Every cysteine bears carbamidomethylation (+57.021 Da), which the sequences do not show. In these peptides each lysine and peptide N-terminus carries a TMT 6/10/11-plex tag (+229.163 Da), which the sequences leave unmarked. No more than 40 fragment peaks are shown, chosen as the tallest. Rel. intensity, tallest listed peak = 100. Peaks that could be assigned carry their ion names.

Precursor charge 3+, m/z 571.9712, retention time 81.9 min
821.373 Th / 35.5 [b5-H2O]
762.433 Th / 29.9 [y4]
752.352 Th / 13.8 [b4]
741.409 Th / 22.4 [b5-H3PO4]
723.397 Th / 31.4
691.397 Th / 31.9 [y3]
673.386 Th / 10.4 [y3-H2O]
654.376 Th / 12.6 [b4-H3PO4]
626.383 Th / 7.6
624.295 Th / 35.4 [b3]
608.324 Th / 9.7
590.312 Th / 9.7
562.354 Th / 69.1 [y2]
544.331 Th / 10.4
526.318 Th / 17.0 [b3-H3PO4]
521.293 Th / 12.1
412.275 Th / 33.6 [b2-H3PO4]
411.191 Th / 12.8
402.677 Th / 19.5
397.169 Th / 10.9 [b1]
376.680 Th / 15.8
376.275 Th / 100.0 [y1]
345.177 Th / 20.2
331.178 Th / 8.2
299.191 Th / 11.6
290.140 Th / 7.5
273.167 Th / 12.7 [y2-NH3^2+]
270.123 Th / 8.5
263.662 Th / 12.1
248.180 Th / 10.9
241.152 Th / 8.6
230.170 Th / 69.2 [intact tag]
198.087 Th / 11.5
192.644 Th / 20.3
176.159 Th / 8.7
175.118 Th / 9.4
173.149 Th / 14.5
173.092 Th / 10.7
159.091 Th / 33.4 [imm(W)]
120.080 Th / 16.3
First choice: S[Phospho]LNQSLAEWK, 0.99
Monoisotopic mass: 1712.8904 Da
Mass error: +0.8 ppm
Share of listed intensity explained: 64%
Backbone bonds with an ion: 7 of 9
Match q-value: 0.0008
Taxon: Homo sapiens

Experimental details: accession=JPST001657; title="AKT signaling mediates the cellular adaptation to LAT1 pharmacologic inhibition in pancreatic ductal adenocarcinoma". Origin (species): Homo sapiens. Digestion protease: trypsin. Instrument | Q Exactive.